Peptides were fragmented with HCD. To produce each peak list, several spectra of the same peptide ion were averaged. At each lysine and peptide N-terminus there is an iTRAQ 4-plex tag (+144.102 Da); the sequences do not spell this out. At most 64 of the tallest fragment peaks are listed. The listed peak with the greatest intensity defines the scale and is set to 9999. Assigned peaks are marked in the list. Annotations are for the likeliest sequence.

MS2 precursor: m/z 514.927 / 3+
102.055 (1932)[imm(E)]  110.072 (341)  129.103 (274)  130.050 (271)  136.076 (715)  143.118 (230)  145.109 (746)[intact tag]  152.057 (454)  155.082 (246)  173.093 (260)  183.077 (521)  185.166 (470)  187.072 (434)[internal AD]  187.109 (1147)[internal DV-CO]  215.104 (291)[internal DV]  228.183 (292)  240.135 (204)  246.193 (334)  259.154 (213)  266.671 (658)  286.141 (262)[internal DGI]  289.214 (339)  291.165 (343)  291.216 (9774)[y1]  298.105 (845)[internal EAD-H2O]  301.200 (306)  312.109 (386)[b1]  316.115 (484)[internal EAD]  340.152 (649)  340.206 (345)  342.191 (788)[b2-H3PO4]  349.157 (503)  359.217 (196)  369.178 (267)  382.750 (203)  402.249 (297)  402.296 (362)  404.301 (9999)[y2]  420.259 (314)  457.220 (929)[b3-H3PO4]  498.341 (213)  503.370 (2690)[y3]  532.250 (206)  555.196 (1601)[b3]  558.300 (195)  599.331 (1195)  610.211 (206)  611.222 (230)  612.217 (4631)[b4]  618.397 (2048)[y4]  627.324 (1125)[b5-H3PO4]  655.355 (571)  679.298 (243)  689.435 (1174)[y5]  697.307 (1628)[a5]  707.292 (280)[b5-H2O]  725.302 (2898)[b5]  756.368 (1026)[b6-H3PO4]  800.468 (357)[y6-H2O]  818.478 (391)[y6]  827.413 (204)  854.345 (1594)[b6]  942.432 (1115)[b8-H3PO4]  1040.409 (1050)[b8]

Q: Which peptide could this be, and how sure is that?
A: S(ph)QDGIEADVIK (prob. 0.99)

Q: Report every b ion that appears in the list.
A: b1, b3, b4, b5, b6 and b8.